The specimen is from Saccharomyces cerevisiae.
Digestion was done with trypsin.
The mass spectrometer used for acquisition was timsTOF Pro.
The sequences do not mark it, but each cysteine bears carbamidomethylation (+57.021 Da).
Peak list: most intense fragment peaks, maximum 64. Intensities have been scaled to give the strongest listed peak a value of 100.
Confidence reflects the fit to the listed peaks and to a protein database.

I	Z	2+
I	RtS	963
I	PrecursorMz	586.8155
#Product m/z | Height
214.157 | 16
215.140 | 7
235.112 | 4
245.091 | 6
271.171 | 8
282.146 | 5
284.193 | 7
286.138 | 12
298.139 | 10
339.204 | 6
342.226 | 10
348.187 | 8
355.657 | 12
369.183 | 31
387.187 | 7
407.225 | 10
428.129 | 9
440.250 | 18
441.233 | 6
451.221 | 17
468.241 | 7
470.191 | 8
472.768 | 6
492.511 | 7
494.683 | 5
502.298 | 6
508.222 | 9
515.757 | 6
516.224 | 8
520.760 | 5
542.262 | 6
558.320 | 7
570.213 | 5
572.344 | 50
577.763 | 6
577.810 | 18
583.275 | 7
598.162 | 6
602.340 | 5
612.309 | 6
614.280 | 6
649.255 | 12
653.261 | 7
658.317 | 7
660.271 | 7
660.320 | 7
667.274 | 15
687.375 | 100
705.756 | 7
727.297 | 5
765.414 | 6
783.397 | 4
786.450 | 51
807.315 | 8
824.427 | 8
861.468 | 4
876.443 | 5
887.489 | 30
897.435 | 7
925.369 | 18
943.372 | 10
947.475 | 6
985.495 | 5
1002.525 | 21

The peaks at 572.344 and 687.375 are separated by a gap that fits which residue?
Delta = 115.031; match: aspartate (D) (residue mass 115.027).

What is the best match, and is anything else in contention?
GIDTVDGNLLR (0.99)

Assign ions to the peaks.
271.171 y2-NH3; 286.138 b3; 369.183 b4-H2O; 387.187 b4; 468.241 b5-H2O; 572.344 y5; 577.810 precursor-H2O^2; 583.275 b6-H2O; 658.317 b7; 687.375 y6; 786.450 y7; 887.489 y8; 985.495 y9-NH3; 1002.525 y9

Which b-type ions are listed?
b3, b4 and b7.

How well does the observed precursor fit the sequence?
Expected m/z 586.8171; deviation -2.8 ppm.

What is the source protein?
Non-SCF-type F-box protein ROY1 (ROY1, Q04847), residues 360 to 370.

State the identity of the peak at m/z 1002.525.
The peak at m/z 1002.525 is y9: the last 9 residues (DTVDGNLLR), charge 1+.